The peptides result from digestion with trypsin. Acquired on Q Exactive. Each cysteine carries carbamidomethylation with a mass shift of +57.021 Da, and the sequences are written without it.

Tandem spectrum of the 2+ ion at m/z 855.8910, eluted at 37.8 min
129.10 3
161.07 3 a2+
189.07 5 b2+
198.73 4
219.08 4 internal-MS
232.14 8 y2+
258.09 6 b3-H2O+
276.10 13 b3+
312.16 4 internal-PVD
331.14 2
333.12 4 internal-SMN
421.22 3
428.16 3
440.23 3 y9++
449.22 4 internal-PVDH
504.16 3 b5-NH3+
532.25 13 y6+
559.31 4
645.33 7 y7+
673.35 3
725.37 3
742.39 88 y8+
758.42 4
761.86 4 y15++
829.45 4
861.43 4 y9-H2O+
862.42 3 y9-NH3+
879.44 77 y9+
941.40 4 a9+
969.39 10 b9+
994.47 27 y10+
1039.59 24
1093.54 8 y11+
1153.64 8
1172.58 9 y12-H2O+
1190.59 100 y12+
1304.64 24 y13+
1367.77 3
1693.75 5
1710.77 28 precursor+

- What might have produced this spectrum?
    GMSMNPVDHPLGGGEGR - 99%
Likely also present: SKETLNPLANAQAQVK (2+, m/z 856.47): b5+ 559.31, b6+ 673.35, y7+ 758.42, y8+ 829.45, y10+ 1039.59, y11+ 1153.64, y13+ 1367.77